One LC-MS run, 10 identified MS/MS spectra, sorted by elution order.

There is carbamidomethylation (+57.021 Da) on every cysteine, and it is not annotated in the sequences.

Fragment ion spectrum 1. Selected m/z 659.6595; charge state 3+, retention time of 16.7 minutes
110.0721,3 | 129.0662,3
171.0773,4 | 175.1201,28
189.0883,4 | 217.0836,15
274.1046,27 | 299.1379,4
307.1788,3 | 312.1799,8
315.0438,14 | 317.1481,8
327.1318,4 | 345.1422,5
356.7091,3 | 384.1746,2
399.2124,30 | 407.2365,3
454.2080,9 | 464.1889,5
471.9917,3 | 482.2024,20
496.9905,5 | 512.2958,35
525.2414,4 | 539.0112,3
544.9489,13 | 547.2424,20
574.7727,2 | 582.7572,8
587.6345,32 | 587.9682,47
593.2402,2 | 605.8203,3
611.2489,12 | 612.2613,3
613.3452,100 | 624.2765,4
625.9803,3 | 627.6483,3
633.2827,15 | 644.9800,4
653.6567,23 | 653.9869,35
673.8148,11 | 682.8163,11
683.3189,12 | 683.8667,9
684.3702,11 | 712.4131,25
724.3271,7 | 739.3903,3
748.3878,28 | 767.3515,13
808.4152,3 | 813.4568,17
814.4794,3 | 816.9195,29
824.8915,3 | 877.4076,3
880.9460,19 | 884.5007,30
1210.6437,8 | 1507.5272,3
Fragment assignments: 613.3452 [y5]; 587.9682 [y17^3+ 13C]; 512.2958 [y4]; 653.9869 [prec-NH3^3+]; 587.6345 [y17^3+]; 399.2124 [y3]; 884.5007 [y8]; 816.9195 [y15^2+]; 748.3878 [y14^2+]; 175.1201 [y1]; 274.1046 [b3]; 712.4131 [y6]; 653.6567 [prec-H2O^3+]; 547.2424 [b11^2+]; 482.2024 [b5]; 880.9460 [y17^2+]; 813.4568 [y7]; 633.2827 [b13^2+]; 217.0836 [b2]; 767.3515 [b7]; 611.2489 [b6]; 683.3189 [b14^2+ 13C]; 673.8148 [b14-H2O^2+]; 684.3702 [y13^2+ 13C]; 682.8163 [b14^2+]; 454.2080 [a5]; 683.8667 [y13^2+]; 317.1481 [a4]; 312.1799 [y2]; 582.7572 [b12^2+]; 345.1422 [b4]; 464.1889 [b5-H2O]; 189.0883 [a2]; 624.2765 [b13-H2O^2+]; 327.1318 [b4-H2O]; 110.0721 [imm. H]; 739.3903 [y14-H2O^2+]; 307.1788 [y5^2+]; 129.0662 [internal GA]; 605.8203 [y12^2+]; 356.7091 [y6^2+]; 625.9803 [y18^3+]; 824.8915 [b17-NH3^2+]; 407.2365 [y7^2+]; 384.1746 [b7^2+]; 593.2402 [b6-H2O]
Hits:
1. TDGAHERPGGDATVTISHR (prob. 99%)

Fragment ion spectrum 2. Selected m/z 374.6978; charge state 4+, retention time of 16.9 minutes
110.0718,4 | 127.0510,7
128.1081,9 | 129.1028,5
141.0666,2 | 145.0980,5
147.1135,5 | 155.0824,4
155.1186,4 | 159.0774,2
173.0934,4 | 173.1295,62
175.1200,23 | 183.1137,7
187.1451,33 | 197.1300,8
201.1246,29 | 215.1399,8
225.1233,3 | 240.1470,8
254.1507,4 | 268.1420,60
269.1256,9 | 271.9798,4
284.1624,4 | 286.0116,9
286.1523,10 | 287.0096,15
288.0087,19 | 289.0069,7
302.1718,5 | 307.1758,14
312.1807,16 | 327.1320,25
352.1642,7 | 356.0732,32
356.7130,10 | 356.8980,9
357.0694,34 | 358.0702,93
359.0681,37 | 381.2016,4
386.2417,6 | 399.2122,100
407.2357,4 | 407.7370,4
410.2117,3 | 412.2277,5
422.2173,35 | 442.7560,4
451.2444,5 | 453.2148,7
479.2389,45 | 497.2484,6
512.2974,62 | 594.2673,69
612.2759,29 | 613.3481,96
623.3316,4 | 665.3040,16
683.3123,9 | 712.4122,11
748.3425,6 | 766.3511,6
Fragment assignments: 399.2122 [y3]; 613.3481 [y5]; 594.2673 [b6-H2O]; 173.1295 [internal TV-CO]; 512.2974 [y4]; 268.1420 [b2-H2O]; 479.2389 [b5-H2O]; 422.2173 [b4-H2O]; 187.1451 [internal TI-CO]; 201.1246 [internal TV]; 612.2759 [b6]; 327.1320 [internal PGGD]; 175.1200 [y1]; 312.1807 [y2]; 665.3040 [b7-H2O]; 307.1758 [y5^2+]; 712.4122 [y6]; 356.7130 [y6^2+]; 286.1523 [b2]; 683.3123 [b7]; 269.1256 [b2-NH3]; 197.1300 [internal TI-H2O]; 215.1399 [internal TI]; 183.1137 [internal TV-H2O]; 497.2484 [b5]; 766.3511 [b8-H2O]; 302.1718 [internal TVT]; 145.0980 [internal AT-CO]; 407.7370 [y7^2+ 13C]; 381.2016 [y3-H2O]; 407.2357 [y7^2+]; 173.0934 [internal AT]; 155.0824 [internal PG]; 284.1624 [internal TVT-H2O]; 110.0718 [imm. H]; 442.7560 [y8^2+]
Hits:
1. ERPGGDATVTISHR (prob. 99%)

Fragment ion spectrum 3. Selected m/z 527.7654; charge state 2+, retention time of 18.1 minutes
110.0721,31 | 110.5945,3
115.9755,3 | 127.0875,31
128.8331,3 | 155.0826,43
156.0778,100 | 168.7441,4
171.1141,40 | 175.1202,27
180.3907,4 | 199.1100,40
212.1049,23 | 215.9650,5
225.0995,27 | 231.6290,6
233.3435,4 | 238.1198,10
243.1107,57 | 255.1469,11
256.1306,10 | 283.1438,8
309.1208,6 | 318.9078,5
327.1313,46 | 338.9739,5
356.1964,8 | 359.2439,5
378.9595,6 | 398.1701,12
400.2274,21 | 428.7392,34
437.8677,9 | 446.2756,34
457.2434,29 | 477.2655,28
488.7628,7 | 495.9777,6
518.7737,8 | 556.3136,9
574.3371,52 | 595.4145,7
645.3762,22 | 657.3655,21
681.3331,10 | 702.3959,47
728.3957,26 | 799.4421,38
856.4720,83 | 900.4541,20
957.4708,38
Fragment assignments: 156.0778 [y1]; 243.1107 [y2]; 327.1313 [b4]; 155.0826 [b2]; 957.4708 [y10]; 110.0721 [imm. H]; 127.0875 [a2]; 457.2434 [y4]; 225.0995 [y2-H2O]; 728.3957 [y7]; 212.1049 [b3]; 657.3655 [y6]; 900.4541 [y9]; 398.1701 [b5]; 556.3136 [y5]; 356.1964 [y3]; 309.1208 [b4-H2O]
Hits:
1. PGGDATVTISH (prob. 99%)

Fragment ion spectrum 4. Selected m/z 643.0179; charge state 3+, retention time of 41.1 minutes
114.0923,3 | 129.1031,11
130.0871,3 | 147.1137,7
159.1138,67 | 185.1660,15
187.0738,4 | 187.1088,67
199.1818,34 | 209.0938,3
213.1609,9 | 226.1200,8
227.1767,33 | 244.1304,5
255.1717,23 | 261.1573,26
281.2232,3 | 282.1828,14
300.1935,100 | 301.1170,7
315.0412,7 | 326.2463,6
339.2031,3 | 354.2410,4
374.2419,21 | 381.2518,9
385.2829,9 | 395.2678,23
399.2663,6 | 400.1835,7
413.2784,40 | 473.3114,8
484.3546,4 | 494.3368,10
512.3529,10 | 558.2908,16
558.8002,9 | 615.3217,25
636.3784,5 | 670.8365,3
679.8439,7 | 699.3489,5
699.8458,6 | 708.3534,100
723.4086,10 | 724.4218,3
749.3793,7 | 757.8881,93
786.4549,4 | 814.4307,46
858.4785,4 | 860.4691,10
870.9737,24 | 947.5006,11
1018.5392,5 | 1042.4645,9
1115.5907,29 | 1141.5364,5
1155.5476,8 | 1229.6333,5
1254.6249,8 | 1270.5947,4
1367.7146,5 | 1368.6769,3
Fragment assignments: 708.3534 [y13^2+]; 300.1935 [b3]; 757.8881 [y14^2+]; 159.1138 [a2]; 187.1088 [b2]; 814.4307 [y15^2+]; 413.2784 [b4]; 199.1818 [internal IL-CO]; 227.1767 [internal IL]; 1115.5907 [y10]; 261.1573 [y2]; 615.3217 [y11^2+]; 870.9737 [y16^2+]; 395.2678 [b4-H2O]; 374.2419 [y3]; 185.1660 [internal VI-CO]; 282.1828 [b3-H2O]; 129.1031 [y1-H2O]; 947.5006 [y8]; 494.3368 [b5-H2O]; 723.4086 [y6]; 860.4691 [y7]; 512.3529 [b5]; 213.1609 [internal VI]; 385.2829 [a4]; 473.3114 [y4]; 749.3793 [y14-NH3^2+]; 679.8439 [y12^2+]; 147.1137 [y1]; 301.1170 [internal GEN]; 400.1835 [internal VGEN]; 699.8458 [y13-NH3^2+]; 326.2463 [internal VIL]; 1229.6333 [y11]; 1018.5392 [y9]; 244.1304 [y2-NH3]; 699.3489 [y13-H2O^2+]; 636.3784 [y5]; 187.0738 [internal GE]; 484.3546 [a5]; 670.8365 [y12-H2O^2+]; 130.0871 [y1-NH3]
Hits:
1. SVILVGENPASHSYVLNK (prob. 99%)

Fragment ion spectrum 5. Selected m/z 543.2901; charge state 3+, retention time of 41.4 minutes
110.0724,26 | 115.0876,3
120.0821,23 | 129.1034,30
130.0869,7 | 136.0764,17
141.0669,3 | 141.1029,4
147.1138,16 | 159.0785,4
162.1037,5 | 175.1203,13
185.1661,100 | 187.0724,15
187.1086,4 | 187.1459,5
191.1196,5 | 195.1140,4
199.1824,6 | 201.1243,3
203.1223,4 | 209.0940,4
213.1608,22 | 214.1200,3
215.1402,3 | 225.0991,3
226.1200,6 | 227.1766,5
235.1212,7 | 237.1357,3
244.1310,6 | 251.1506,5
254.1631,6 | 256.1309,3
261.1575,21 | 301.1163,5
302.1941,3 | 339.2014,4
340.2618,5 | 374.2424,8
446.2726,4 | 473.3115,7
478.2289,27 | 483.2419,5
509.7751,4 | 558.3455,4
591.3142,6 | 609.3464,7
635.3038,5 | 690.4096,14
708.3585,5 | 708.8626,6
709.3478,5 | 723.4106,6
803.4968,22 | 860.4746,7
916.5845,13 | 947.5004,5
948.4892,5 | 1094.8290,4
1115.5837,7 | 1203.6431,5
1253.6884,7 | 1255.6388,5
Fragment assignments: 185.1661 [a2]; 129.1034 [y1-H2O]; 110.0724 [imm. H]; 213.1608 [b2]; 261.1575 [y2]; 136.0764 [imm. Y]; 147.1138 [y1]; 187.0724 [internal GE]; 374.2424 [y3]; 473.3115 [y4]; 860.4746 [y7]; 130.0869 [y1-NH3]; 1115.5837 [y10]; 723.4106 [y6]; 244.1310 [y2-NH3]; 708.8626 [y13^2+ 13C]; 301.1163 [internal GEN]; 708.3585 [y13^2+]; 947.5004 [y8]; 509.7751 [y9^2+]; 159.0785 [internal AS]; 225.0991 [internal SH]; 141.0669 [internal AS-H2O]; 256.1309 [internal PAS]
Hits:
1. LVGENPASHSYVLNK (prob. 99%)

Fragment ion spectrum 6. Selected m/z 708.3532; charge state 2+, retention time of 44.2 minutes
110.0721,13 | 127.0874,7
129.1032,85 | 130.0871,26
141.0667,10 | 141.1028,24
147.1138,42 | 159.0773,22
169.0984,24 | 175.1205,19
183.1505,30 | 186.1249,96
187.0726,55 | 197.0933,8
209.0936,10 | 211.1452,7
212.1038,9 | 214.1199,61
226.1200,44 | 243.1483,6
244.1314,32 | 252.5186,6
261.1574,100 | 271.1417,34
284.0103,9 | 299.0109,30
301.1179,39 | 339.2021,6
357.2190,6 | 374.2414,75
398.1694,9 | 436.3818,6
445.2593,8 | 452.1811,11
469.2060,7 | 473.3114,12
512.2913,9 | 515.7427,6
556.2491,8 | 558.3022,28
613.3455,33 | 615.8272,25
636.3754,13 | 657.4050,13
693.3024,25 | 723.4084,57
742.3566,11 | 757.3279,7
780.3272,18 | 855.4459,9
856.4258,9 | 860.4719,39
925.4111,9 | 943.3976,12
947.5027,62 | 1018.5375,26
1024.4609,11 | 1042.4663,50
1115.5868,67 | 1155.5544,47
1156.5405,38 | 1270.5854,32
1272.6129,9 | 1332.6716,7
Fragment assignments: 261.1574 [y2]; 129.1032 [y1-H2O]; 374.2414 [y3]; 1115.5868 [y10]; 947.5027 [y8]; 723.4084 [y6]; 187.0726 [b2]; 1042.4663 [b10]; 1155.5544 [b11]; 147.1138 [y1]; 301.1179 [b3]; 860.4719 [y7]; 244.1314 [y2-NH3]; 558.3022 [y10^2+]; 1018.5375 [y9]; 130.0871 [y1-NH3]; 693.3024 [b7]; 141.1028 [internal PA-CO]; 169.0984 [internal PA]; 159.0773 [a2]; 780.3272 [b8]; 110.0721 [imm. H]; 636.3754 [y5]; 943.3976 [b9]; 473.3114 [y4]; 452.1811 [b5-NH3]; 1024.4609 [b10-H2O]; 398.1694 [b4]; 212.1038 [internal NP]; 469.2060 [b5]; 243.1483 [y2-H2O]; 357.2190 [y3-NH3]
Hits:
1. GENPASHSYVLNK (prob. 99%)

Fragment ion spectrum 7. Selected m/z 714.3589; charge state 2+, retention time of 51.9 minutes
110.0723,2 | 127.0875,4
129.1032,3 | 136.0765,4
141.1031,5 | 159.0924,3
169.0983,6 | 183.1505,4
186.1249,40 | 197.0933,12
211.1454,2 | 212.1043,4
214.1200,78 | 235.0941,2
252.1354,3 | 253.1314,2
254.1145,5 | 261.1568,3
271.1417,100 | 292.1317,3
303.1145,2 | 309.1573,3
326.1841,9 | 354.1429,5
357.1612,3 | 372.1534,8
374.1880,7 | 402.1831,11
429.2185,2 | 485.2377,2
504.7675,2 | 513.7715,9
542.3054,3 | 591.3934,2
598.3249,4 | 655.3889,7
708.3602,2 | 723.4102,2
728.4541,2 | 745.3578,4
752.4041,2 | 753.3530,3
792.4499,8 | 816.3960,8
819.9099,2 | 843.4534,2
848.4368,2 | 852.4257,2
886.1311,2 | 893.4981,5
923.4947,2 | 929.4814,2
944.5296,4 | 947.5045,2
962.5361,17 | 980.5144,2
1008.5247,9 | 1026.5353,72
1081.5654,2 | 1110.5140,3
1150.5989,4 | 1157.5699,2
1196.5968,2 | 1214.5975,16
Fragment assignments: 271.1417 [b3]; 214.1200 [b2]; 1026.5353 [y9]; 186.1249 [a2]; 962.5361 [y9-CH4SO]; 1214.5975 [y11]; 197.0933 [b2-NH3]; 402.1831 [b4]; 513.7715 [y9^2+]; 1008.5247 [y9-H2O]; 372.1534 [y3]; 816.3960 [y7]; 655.3889 [internal PIAM(ox)LL]; 374.1880 [a4]; 254.1145 [b3-NH3]; 354.1429 [y3-H2O]; 1150.5989 [y11-CH4SO]; 745.3578 [y6]; 598.3249 [y5]; 183.1505 [internal PI-CO]; 542.3054 [internal PIAM(ox)L]; 485.2377 [y4]; 211.1454 [internal PI]; 1196.5968 [y11-H2O]; 929.4814 [y8]; 110.0723 [imm. H]; 1157.5699 [y10]; 429.2185 [internal PIAM(ox)]; 253.1314 [b3-H2O]; 504.7675 [y9-H2O^2+]; 235.0941 [y2]
Hits:
1. NVGMPIAM(ox)LLHTD (prob. 99%)

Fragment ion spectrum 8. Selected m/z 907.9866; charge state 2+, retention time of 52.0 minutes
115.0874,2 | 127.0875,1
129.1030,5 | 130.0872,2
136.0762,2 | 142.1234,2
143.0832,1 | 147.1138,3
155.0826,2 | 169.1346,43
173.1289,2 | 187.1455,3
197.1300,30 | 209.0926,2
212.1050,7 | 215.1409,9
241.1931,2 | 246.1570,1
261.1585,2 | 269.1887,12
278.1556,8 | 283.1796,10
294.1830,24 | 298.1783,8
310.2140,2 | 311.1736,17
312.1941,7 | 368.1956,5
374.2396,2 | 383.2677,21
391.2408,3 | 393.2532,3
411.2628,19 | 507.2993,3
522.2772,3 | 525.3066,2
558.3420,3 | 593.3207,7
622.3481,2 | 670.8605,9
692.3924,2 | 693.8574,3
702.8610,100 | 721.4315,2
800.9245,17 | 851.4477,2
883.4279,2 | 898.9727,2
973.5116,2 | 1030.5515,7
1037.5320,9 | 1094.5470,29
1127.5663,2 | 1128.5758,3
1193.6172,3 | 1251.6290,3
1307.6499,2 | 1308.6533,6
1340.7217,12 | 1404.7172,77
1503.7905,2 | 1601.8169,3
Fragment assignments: 702.8610 [y14^2+]; 1404.7172 [y14]; 197.1300 [b2-H2O]; 1094.5470 [y10]; 294.1830 [b3-H2O]; 383.2677 [a4]; 411.2628 [b4]; 800.9245 [y16^2+]; 311.1736 [internal VPGG]; 1340.7217 [y14-CH4SO]; 670.8605 [y14-CH4SO^2+]; 215.1409 [b2]; 1037.5320 [y9]; 298.1783 [internal TPV]; 278.1556 [y2]; 593.3207 [y5]; 212.1050 [internal PGG]; 312.1941 [b3]; 1030.5515 [y10-CH4SO]; 129.1030 [y1-H2O]; 368.1956 [internal PGGVG]; 1193.6172 [y11]; 391.2408 [y3]; 522.2772 [y4]; 187.1455 [a2]; 147.1138 [y1]; 693.8574 [y14-H2O^2+]; 393.2532 [b4-H2O]; 507.2993 [internal PVPGGV]; 155.0826 [internal PG]; 851.4477 [y17^2+]; 721.4315 [b8]; 1503.7905 [y15]; 1307.6499 [y13]; 130.0872 [y1-NH3]; 692.3924 [y6]; 127.0875 [internal PG-CO]
Hits:
1. ITPVPGGVGPM(ox)TVAMLMK (prob. 99%)

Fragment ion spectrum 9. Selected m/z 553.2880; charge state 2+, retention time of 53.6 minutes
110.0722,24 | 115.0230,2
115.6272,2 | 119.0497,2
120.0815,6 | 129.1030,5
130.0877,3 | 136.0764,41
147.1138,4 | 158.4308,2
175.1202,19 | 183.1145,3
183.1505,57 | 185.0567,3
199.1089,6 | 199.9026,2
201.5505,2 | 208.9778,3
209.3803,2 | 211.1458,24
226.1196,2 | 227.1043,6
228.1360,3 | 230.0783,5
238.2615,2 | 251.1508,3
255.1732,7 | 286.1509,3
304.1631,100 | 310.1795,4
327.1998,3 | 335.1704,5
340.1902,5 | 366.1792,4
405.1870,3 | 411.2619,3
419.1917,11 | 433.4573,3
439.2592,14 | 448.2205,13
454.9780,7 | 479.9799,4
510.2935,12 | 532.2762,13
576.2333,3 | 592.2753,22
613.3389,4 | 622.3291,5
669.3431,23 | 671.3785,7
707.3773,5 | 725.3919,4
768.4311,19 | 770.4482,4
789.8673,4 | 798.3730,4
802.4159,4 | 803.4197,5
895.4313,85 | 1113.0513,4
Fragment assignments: 304.1631 [y2]; 895.4313 [y7]; 183.1505 [a2]; 211.1458 [b2]; 110.0722 [imm. H]; 592.2753 [internal PEHID]; 175.1202 [y1]; 448.2205 [y7^2+]; 532.2762 [y4]; 419.1917 [y3]; 199.1089 [internal PE-CO]; 227.1043 [internal PE]; 335.1704 [y5^2+]; 340.1902 [internal LPE]; 802.4159 [b7]; 798.3730 [y6]; 366.1792 [internal HID]; 251.1508 [internal HI]; 286.1509 [y2-H2O]
Hits:
1. PLPEHIDER (prob. 99%)

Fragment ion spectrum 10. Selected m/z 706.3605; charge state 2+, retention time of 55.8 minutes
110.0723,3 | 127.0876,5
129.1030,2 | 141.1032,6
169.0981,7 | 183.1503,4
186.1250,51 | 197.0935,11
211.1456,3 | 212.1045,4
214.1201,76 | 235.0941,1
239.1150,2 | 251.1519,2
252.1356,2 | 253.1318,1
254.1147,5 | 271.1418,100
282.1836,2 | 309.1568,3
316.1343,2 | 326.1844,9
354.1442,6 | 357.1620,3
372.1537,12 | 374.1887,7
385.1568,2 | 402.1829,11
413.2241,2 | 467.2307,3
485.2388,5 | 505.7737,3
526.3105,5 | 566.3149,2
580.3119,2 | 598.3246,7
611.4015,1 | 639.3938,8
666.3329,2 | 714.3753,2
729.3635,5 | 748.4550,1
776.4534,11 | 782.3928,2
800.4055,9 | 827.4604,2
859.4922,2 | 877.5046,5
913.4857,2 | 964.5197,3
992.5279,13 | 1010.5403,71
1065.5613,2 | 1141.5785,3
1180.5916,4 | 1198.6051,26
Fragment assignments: 271.1418 [b3]; 214.1201 [b2]; 1010.5403 [y9]; 186.1250 [a2]; 1198.6051 [y11]; 992.5279 [y9-H2O]; 372.1537 [y3]; 197.0935 [b2-NH3]; 402.1829 [b4]; 800.4055 [y7]; 639.3938 [internal PIAMLL]; 374.1887 [a4]; 598.3246 [y5]; 354.1442 [y3-H2O]; 485.2388 [y4]; 254.1147 [b3-NH3]; 729.3635 [y6]; 526.3105 [internal PIAML]; 183.1503 [internal PI-CO]; 1180.5916 [y11-H2O]; 1141.5785 [y10]; 467.2307 [y4-H2O]; 110.0723 [imm. H]; 505.7737 [y9^2+]; 211.1456 [internal PI]; 251.1519 [internal LH]; 913.4857 [y8]; 282.1836 [internal PIA]; 782.3928 [y7-H2O]; 413.2241 [internal MPIA]; 580.3119 [y5-H2O]; 385.1568 [b4-NH3]; 666.3329 [b7-NH3]; 239.1150 [internal HT]; 253.1318 [b3-H2O]; 235.0941 [y2]
Hits:
1. NVGMPIAMLLHTD (prob. 99%)

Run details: Species of origin: Homo sapiens. Fragmentation | HCD.